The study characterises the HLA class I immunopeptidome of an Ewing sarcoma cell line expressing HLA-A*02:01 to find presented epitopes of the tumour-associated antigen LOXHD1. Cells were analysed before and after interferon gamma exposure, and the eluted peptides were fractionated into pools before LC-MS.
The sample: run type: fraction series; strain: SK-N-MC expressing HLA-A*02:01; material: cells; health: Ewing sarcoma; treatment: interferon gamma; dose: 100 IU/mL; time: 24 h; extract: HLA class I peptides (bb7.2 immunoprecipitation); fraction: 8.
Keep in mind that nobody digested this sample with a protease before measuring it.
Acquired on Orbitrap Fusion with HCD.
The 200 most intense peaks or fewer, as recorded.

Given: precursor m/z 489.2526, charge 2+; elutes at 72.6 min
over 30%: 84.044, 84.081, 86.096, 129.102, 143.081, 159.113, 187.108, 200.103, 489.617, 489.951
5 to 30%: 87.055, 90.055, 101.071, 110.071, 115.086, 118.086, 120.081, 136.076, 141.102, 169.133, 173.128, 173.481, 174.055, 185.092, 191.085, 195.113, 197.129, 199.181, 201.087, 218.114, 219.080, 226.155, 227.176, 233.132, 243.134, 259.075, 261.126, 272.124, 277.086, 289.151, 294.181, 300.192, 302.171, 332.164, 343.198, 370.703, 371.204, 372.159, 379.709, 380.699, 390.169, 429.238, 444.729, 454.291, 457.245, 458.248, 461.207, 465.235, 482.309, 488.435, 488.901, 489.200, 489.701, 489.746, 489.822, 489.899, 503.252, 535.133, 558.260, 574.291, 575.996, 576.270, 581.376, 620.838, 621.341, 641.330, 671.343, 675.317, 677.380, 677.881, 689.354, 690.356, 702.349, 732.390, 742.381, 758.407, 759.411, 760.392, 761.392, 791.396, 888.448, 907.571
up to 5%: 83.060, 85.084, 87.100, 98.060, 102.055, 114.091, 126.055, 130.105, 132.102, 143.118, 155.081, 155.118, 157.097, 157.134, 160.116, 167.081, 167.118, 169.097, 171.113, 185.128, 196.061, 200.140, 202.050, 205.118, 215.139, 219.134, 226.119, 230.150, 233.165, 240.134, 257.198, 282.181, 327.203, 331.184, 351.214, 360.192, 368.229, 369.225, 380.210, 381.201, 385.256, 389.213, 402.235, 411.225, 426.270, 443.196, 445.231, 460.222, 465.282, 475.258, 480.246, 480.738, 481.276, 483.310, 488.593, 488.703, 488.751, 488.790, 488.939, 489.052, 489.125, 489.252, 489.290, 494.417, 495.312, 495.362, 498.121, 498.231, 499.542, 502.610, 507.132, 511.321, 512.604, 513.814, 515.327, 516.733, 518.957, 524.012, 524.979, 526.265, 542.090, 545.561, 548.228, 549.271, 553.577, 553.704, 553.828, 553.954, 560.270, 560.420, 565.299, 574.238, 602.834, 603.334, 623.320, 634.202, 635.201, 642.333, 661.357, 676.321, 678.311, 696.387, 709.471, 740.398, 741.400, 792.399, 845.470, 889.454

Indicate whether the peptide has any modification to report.
Yes, this peptide carries oxidation on M5.

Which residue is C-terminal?
A (alanine).

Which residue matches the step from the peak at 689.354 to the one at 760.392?
The separation is 71.038, consistent with alanine (A) at residue mass 71.037.

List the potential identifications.
SVLEM[Oxidation]IAQA
Probability: 99%

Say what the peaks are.
86.096 immonium L/I, 159.113 a2, 187.108 b2, 84.044 immonium E-18, 200.103 y2-18, 101.071 immonium Q, 689.354 b6, 390.169 int LEM[Oxidation], 760.392 b7, 201.087 y2-17, 90.055 y1, 218.114 y2, 576.270 b5, 558.260 b5-18, 791.396 y7, 300.192 b3, 372.159 int LEM[Oxidation]-18, 289.151 y3, 742.381 b7-18, 671.343 b6-18, 503.252 int LEM[Oxidation]I, 761.392 b7 iso1, 272.124 y3-17, 429.238 b4, 332.164 int M[Oxidation]IA, 888.448 b8, 461.207 int EM[Oxidation]IA, 690.356 b6 iso1, 102.055 immonium E, 489.252 precursor(2+), 661.357 a6, 87.100 immonium L/I iso1, 678.311 y6, 402.235 y4, 480.738 precursor-17(2+), 169.097 b2-18, 282.181 b3-18, 792.399 y7 iso1, 160.116 a2 iso1, 549.271 y5, 411.225 b4-18, 480.246 precursor-18(2+), 460.222 int M[Oxidation]IAQ, 889.454 b8 iso1